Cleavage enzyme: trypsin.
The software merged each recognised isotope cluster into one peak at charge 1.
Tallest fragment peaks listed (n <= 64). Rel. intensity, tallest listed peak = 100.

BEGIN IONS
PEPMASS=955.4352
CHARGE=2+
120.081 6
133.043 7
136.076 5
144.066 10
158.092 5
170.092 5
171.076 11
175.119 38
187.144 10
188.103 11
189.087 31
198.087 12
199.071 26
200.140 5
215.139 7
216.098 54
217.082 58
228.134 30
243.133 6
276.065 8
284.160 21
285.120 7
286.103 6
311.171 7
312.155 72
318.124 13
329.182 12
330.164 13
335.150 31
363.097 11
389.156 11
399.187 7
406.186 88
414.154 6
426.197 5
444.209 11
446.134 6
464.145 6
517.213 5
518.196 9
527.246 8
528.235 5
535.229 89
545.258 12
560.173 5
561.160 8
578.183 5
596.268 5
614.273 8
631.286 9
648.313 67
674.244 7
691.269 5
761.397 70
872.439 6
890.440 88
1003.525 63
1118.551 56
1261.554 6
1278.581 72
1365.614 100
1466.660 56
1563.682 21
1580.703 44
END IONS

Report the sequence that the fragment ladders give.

The precursor at m/z 955.4352, charge 2+, has a neutral mass of 1908.856 Da.

y series, C-terminal residue first, counted from water plus a proton (19.018):
y1 175.119: +156.101 = R
y2 335.150: +160.031 = C(+57.02)
y3 406.186: +71.036 = A
y4 535.229: +129.043 = E
y5 648.313: +113.084 = L/I
y6 761.397: +113.084 = L/I
y7 890.440: +129.043 = E
y8 1003.525: +113.085 = L/I
y9 1118.551: +115.026 = D
y10 1278.581: +160.030 = C(+57.02)
y11 1365.614: +87.033 = S
y12 1466.660: +101.046 = T
y13 1580.703: +114.043 = N
Last y -> MH+ (whole peptide): 329.16 = an unassigned stretch

b fragments, read from the N-terminus, starting with one proton (1.007):
b2 217.082: +216.075 = possibly D + T, or E + S (order not shown)
b3 330.164: +113.082 = L/I
b4 444.209: +114.045 = N
b5 545.258: +101.049 = T

So far the sequence reads [216.075]LNTSC(cam)DLELLEAC(cam)R, with masses in place of the unread parts. L = Leu or Ile.

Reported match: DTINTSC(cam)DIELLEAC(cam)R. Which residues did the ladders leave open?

DT accounts for the 216.075 gap (calc. 216.075).
Peptide mass: 1908.856 Da (calculated).

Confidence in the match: high
Interpreted peaks:
* 175.119 = y1+
* 335.150 = y2+
* 406.186 = y3+
* 535.229 = y4+
* 648.313 = y5+
* 761.397 = y6+
* 890.440 = y7+
* 1003.525 = y8+
* 1118.551 = y9+
* 1278.581 = y10+
* 1365.614 = y11+
* 1466.660 = y12+
* 1580.703 = y13+
* 217.082 = b2+
* 330.164 = b3+
* 444.209 = b4+
* 545.258 = b5+
* 158.092 = y1-NH3+
* 318.124 = y2-NH3+
* 389.156 = y3-NH3+
* 631.286 = y5-NH3+
* 1261.554 = y10-NH3+
* 1563.682 = y13-NH3+
* 199.071 = b2-H2O+
* 312.155 = b3-H2O+
* 426.197 = b4-H2O+
* 527.246 = b5-H2O+
* 528.235 = b5-NH3+
* 614.273 = b6-H2O+
* 189.087 = a2+
* 187.144 = int TI-CO
* 188.103 = int NT-CO
* 198.087 = int NT-H2O
* 200.140 = int IN-CO
* 215.139 = int TI
* 216.098 = int NT
* 228.134 = int IN
* 243.133 = int IE
* 276.065 = int C(cam)D
* 311.171 = int TIN-H2O
* 329.182 = int TIN
* 363.097 = int SC(cam)D
* 464.145 = int TSC(cam)D
* 133.043 = Imm-C(cam)